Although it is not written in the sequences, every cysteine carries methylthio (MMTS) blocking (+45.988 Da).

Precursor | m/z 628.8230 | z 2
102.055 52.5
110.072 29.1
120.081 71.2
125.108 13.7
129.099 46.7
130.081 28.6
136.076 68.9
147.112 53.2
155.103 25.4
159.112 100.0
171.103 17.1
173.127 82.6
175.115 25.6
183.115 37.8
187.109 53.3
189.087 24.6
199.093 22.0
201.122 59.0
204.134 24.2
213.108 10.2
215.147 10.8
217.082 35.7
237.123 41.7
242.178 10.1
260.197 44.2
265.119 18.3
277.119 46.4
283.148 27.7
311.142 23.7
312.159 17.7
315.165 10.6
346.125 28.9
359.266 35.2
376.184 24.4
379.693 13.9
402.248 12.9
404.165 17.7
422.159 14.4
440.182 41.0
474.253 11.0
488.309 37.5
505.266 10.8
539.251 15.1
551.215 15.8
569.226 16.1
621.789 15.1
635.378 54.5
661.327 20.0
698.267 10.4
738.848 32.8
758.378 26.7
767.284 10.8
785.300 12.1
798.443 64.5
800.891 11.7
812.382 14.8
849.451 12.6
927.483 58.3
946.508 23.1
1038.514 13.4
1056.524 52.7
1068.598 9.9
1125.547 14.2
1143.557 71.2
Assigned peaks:
147.112: y1
260.197: y2
359.266: y3
488.309: y4
635.378: y5
798.443: y6
927.483: y7
1056.524: y8
1143.557: y9
201.122: b2
1038.514: y8-18
1125.547: y9-18
183.115: b2-18
312.159: b3-18
173.127: a2
189.087: internal-SE-28
217.082: internal-SE
277.119: internal-FE
311.142: internal-YF
346.125: internal-SEE
376.184: internal-FEV
422.159: internal-EEY
440.182: internal-EYF
539.251: internal-YFEV
569.226: internal-EEYF
102.055: immonium E
120.081: immonium F
136.076: immonium Y
Top hit: LSEEYFEVLK
Confidence: 99%
Could also be: none close
Modified residues: none
Calculated monoisotopic mass: 1255.6336 Da
Mass error: -1.7 ppm
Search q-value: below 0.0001
Protein match: Nucleoporin 210 (NUP210, A0A8V1A6M1)
Taxon: Gallus gallus
Precursor neutral mass: 1255.631 Da

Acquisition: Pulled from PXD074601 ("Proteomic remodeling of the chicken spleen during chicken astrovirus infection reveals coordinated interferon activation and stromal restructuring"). The sample analysed here came from Gallus gallus. Recorded for this sample: strain: specific-pathogen-free White Leghorn; material: spleen; time: 4 days post-infection. Digestion was done with trypsin. Acquisition was done on Q Exactive.